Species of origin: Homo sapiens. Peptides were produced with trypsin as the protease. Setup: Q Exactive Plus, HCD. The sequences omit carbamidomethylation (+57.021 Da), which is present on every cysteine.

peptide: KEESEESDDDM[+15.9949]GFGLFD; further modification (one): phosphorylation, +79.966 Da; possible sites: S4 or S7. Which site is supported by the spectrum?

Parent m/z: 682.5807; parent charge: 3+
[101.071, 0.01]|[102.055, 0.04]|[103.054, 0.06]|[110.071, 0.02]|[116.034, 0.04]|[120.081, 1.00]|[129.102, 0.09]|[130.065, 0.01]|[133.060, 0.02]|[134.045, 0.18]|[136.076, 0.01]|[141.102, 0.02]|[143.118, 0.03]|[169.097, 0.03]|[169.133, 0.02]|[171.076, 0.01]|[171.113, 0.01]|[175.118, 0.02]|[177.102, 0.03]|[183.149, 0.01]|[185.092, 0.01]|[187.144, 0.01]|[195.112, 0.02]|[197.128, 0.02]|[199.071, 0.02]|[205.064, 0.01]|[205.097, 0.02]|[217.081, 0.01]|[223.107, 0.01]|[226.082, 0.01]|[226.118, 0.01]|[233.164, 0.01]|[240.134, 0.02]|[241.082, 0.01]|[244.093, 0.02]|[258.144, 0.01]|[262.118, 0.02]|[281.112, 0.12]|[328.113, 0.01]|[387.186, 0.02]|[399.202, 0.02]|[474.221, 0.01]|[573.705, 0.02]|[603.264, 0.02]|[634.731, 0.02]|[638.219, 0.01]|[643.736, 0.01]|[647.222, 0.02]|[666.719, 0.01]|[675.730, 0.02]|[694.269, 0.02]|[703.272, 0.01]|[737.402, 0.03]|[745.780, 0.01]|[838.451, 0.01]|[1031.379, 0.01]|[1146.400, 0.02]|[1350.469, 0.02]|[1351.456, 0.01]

The answer is S7, corresponding to KEESEES[+79.9663]DDDM[+15.9949]GFGLFD. S7, not S4, is consistent with b4 at 474.221 and b5 at 603.264.

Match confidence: firm, 98%
Matched peaks: imm. F 120.081, y1 134.045, y2 281.112, y1-H2O 116.034, imm. E 102.055, internal GF-CO 177.102, internal GL-CO 143.118, b10-H3PO4++ 573.705, b5 603.264, internal GF 205.097, internal ES-H2O 199.071, b10-H3PO4 1146.400, b11-H3PO4++ 647.222, b12-H3PO4++ 675.730, b2-H2O 240.134, b3 387.186, internal GFG 262.118, b12-H3PO4 1350.469, b2 258.144, internal ES 217.081, b9-H3PO4 1031.379, internal M[+15.9949]G 205.064, internal GL 171.113, b4 474.221, b3-H2O++ 185.092